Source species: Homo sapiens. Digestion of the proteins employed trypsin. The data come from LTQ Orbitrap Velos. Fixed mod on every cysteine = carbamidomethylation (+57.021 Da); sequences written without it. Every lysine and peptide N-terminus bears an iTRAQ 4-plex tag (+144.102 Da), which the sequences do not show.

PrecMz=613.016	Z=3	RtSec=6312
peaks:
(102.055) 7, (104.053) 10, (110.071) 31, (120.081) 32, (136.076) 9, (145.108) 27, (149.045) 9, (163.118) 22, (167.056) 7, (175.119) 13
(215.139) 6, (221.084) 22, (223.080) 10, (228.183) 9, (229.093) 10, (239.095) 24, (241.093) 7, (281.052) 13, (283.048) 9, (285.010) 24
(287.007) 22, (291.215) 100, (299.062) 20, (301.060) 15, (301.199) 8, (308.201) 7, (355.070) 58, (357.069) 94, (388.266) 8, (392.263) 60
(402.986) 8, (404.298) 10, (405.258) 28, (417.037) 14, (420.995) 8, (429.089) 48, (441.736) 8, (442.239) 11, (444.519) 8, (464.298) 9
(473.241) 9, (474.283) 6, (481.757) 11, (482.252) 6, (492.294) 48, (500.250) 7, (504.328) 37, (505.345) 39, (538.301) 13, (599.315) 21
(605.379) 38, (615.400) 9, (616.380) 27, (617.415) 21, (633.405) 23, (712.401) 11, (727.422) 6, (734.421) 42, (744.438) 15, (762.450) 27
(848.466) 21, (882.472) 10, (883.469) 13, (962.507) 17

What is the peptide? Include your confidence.
  ISFLENNLEQLTK (prob. 99%)

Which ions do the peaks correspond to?
291.215 y1; 392.263 y2; 505.345 y3; 633.405 y4; 762.450 y5; 492.294 b3; 605.379 b4; 734.421 b5; 848.466 b6; 962.507 b7; 615.400 y4-H2O; 616.380 y4-NH3; 308.201 y4-H2O²⁺; 744.438 y5-H2O; 474.283 b3-H2O; 464.298 a3; 102.055 imm(E); 120.081 imm(F)

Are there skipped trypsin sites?
It has none.

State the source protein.
Kinesin-1 heavy chain (KIF5B, P33176), residues 832 to 844; the same sequence is also encoded elsewhere (other genes: 2).